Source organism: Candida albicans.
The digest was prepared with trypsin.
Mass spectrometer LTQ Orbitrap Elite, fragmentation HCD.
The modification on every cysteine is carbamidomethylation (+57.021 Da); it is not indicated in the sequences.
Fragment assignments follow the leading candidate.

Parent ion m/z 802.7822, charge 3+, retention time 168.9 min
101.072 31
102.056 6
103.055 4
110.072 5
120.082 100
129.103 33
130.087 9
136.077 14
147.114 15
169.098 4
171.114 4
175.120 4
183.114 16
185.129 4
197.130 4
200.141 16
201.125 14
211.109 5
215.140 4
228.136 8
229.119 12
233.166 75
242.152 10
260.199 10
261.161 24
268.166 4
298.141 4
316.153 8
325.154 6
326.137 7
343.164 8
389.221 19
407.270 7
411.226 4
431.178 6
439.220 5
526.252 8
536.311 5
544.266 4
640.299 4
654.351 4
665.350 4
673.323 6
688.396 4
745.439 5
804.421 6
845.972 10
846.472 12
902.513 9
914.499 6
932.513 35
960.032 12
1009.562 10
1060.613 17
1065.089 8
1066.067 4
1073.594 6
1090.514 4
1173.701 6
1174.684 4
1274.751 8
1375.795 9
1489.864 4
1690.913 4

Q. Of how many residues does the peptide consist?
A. The peptide is 21 residues long.

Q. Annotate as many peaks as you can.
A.
147.114,y1 +K
260.199,y2 +L
407.270,y3 +F
536.311,y4 +E
665.350,y5 +E
932.513,y8 +PAV
1060.613,y9 +K
1173.701,y10 +I
1274.751,y11 +T
1375.795,y12 +T
688.396,y12++
1690.913,y15 +SDL
845.972,y15++
902.513,y16++ +L
960.032,y17++ +D
1009.562,y18++ +V
1073.594,y19++ +Q
261.161,b2 +FI
389.221,b3 +Q
129.103,y1-H2O
130.087,y1-NH3
914.499,y8-H2O
1065.089,y19-NH3++
233.166,a2
169.098,PA internal
171.114,AV internal
183.114,LS-H2O internal
197.130,LT-H2O internal
200.141,QV-CO internal
201.125,LS internal
215.140,LT internal
228.136,QV internal
229.119,DL internal
242.152,IQ internal
268.166,PAV internal
298.141,DLS-H2O internal
316.153,DLS internal
343.164,QVD internal
431.178,DLSD internal
526.252,PAVEE internal
673.323,PAVEEF internal
101.072,immonium Q
102.056,immonium E
120.082,immonium F
846.472,y15++ isotope

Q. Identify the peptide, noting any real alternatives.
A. FIQVDLSDLTTIKPAVEEFLK, probability 99%